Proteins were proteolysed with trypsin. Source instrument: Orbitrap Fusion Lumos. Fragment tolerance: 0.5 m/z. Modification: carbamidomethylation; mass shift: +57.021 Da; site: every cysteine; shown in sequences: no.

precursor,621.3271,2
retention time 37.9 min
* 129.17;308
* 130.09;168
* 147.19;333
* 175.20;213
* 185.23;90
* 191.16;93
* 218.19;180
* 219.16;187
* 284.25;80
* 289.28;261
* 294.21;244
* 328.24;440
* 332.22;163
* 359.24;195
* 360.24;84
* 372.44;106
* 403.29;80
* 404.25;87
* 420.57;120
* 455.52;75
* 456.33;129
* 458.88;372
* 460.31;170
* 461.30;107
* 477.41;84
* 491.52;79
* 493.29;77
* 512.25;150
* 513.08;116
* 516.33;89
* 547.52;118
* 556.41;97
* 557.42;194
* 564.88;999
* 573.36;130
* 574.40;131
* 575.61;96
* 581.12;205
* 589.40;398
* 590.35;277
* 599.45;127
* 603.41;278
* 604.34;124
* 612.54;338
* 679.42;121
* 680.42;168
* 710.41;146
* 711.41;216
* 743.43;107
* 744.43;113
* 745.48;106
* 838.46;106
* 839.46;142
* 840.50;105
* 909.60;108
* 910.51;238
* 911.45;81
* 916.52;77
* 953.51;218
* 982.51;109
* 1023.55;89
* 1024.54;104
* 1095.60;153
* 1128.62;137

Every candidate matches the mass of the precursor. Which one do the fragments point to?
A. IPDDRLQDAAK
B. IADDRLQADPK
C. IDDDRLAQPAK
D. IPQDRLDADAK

A = IPDDRLQDAAK. Matched b and y ion counts: 16 for A, 6 for B, 8 for C and 12 for D.

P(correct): 99%
What each peak is: 129.17 [y1-H2O], 147.19 [y1], 218.19 [y2], 289.28 [y3], 404.25 [y4], 458.88 [y8^2], 516.33 [y9^2], 564.88 [y10^2], 612.54 [p-H2O^2], 710.41 [b6], 838.46 [b7], 916.52 [y8], 953.51 [b8], 1024.54 [b9], 1095.60 [b10], 1128.62 [y10]